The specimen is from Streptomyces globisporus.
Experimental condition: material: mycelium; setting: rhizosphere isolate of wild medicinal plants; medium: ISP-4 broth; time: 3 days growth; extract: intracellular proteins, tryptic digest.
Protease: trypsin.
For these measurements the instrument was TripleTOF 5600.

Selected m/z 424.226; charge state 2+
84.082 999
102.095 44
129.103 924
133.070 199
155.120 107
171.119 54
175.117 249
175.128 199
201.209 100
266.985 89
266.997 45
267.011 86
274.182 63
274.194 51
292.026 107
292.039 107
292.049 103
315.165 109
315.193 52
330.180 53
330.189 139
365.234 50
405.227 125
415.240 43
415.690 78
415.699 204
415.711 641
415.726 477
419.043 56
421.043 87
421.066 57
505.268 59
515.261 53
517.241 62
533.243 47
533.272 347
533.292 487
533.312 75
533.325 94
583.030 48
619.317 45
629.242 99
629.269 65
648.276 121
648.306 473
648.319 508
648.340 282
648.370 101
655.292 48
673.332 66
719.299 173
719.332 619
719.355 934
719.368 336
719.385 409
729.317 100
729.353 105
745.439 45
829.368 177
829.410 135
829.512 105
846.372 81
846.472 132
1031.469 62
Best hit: KADQMVR (near certain, 99%)
Mods: none; Molecular formula: C34H62N12O11S; Calculated monoisotopic mass: 846.4382 Da; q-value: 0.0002; Protein: Large ribosomal subunit protein uL1 (rplA, A0A423V2J2); Residues: 53-59; Organism: Streptomyces globisporus; Precursor neutral mass: 846.437 Da; Order not shown by the fragments: none
Fragment assignments:
84.082: imm(K-NH3)
719.355: y6
415.711: p-NH3^2
648.319: y5
533.292: y4
175.117: y1
405.227: y3
315.165: b3
673.332: b6
274.182: y2